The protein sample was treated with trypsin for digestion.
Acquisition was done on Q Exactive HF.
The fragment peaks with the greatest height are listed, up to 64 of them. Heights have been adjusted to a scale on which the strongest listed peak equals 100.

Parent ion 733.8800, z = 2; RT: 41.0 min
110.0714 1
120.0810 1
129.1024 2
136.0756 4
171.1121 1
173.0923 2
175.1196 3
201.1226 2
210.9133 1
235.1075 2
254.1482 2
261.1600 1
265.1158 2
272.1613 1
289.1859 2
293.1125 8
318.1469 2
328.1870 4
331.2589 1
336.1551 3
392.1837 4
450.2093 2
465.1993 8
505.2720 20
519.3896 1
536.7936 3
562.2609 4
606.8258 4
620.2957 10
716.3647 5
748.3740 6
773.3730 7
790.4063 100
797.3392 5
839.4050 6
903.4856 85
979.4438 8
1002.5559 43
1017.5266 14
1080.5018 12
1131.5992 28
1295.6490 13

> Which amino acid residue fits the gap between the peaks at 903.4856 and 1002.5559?
Delta = 99.0703; match: valine (V) (residue mass 99.0684).

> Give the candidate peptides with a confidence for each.
TAYEVLGLDTAASR
How sure: near certain

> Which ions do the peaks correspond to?
136.0756 -> Imm-Y, 171.1121 -> LG internal, 173.0923 -> b2, 175.1196 -> y1, 235.1075 -> AY internal, 265.1158 -> YE-CO internal, 293.1125 -> YE internal, 318.1469 -> b3-H2O, 336.1551 -> b3, 392.1837 -> YEV internal, 465.1993 -> b4, 505.2720 -> y5, 620.2957 -> y6, 716.3647 -> b7-H2O, 773.3730 -> y8-NH3, 790.4063 -> y8, 903.4856 -> y9, 1002.5559 -> y10, 1131.5992 -> y11

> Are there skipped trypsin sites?
It has none.